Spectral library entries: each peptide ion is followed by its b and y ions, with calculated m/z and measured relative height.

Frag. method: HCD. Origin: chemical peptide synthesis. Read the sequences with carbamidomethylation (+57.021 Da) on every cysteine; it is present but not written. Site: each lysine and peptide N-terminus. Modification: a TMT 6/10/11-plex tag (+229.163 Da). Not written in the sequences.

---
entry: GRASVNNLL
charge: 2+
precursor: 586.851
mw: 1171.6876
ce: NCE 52
mz: [132.102,245.186,287.192,301.185,350.719,359.229,407.740,443.293,464.762,473.272,514.330,601.362,659.372,700.430,814.473,928.516]
h: [35,8,100,46,14,14,73,24,24,8,14,24,5,19,38,27]
ann: ["y1","y2","b1","b4^2","b5^2","y3","b6^2","b2","b7^2","y4","b3","b4","y6","b5","b6","b7"]

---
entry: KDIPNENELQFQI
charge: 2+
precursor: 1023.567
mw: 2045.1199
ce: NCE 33
mz: [260.160,407.229,535.287,578.342,587.428,635.364,699.885,702.455,756.427,815.539,820.456,893.991,958.020,1026.635,1155.677,1231.595,1269.720,1398.763,1511.847,1639.906]
h: [7,6,3,8,6,14,82,40,65,30,100,21,12,4,6,2,5,10,7,4]
ann: ["y2","y3","y4","b6^2","b1","b7^2","b8^2","b2","b9^2","b3","b10^2","b11^2","b12^2","b5","b6","y10","b7","b8","b9","b10"]

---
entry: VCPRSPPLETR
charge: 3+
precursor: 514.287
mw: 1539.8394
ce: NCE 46
mz: [175.119,276.167,308.177,329.239,356.703,371.715,400.219,405.209,415.231,463.758,489.269,512.284,518.293,526.796,568.826,586.322,606.811,615.346,633.347,683.871,712.399,742.423,799.431,955.532]
h: [65,100,2,52,5,37,4,7,34,5,71,14,12,4,9,4,3,46,4,2,37,2,19,1]
ann: ["y1","y2","y5^2","b1","y6^2","b4^2","y7^2","y3","b5^2","b6^2","b2","b7^2","y4","y9^2","b8^2","b3","y10^2","y5","b9^2","b10^2","y6","b4","y7","y8"]

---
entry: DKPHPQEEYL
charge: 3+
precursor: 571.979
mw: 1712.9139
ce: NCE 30
mz: [132.102,295.165,345.197,351.731,400.258,468.787,517.313,581.343,645.864,710.385,778.362,791.917,936.567]
h: [7,15,3,4,1,100,2,12,11,34,5,6,2]
ann: ["y1","y2","b1","b2^2","b3^2","b4^2","b5^2","b6^2","b7^2","b8^2","y6","b9^2","b4"]